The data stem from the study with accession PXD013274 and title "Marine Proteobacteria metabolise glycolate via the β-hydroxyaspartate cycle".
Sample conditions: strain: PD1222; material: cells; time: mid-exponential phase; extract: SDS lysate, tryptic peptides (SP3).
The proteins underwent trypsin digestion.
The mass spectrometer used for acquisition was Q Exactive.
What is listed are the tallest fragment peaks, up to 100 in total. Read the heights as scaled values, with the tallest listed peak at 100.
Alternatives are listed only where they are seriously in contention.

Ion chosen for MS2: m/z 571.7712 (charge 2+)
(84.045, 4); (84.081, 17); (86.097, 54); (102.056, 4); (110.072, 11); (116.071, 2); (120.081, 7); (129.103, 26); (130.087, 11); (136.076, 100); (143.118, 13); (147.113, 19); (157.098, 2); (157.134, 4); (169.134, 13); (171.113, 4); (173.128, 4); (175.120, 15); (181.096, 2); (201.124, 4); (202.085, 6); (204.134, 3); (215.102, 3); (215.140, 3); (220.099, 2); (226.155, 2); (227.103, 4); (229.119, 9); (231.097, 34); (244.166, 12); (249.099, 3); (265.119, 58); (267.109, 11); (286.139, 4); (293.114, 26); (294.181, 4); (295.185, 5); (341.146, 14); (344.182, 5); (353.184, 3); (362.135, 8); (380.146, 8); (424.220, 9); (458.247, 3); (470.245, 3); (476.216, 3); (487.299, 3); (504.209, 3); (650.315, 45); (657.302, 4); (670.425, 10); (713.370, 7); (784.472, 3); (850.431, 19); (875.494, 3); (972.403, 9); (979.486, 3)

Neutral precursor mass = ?
1141.528 Da, calculated as (m/z − 1.00728) × 2.

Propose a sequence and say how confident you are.
YESLPENYK, 0.99

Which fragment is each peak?
84.05 → Imm-E-H2O
84.08 → Imm-K-NH3
86.10 → Imm-L/I
102.06 → Imm-E
129.10 → y1-H2O
130.09 → y1-NH3
136.08 → Imm-Y
147.11 → y1
173.13 → internal SL-CO
201.12 → internal SL
227.10 → internal PE
265.12 → a2
293.11 → b2
341.15 → internal PEN
362.14 → b3-H2O
380.15 → b3
424.22 → y3
504.21 → internal PENY
650.32 → y5
850.43 → y7

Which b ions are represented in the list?
b2 and b3.

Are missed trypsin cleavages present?
No, none.

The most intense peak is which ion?
The signal at m/z 136.076 corresponds to Imm-Y, namely the immonium ion of tyrosine.